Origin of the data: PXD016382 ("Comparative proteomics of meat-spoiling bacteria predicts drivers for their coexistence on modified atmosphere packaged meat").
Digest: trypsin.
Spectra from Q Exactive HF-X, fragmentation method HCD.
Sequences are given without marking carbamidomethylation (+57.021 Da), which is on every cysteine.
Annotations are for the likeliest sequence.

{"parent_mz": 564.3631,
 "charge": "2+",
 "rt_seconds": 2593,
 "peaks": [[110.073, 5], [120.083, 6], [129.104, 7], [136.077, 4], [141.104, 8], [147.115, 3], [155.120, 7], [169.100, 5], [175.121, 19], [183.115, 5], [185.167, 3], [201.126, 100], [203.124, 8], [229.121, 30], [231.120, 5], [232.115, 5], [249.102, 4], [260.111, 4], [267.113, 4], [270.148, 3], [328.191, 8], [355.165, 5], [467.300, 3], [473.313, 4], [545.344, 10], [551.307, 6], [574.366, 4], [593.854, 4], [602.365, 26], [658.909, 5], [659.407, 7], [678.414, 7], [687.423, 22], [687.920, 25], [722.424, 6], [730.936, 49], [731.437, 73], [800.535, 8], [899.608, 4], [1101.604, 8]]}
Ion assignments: [(201.126, "a2"), (229.121, "b2"), (800.535, "y7"), (328.191, "b3"), (129.104, "y1-H2O"), (473.313, "y4"), (899.608, "y8"), (574.366, "y5"), (147.115, "y1")]
Candidate: DIVLLTPTKK [firm, 98%]
Molecular formula: C52H94N12O15
Calculated monoisotopic mass: 1126.6962 Da
Error: +13.7 ppm
Bonds covered: 5 of 9
Neutral mass: 1126.712 Da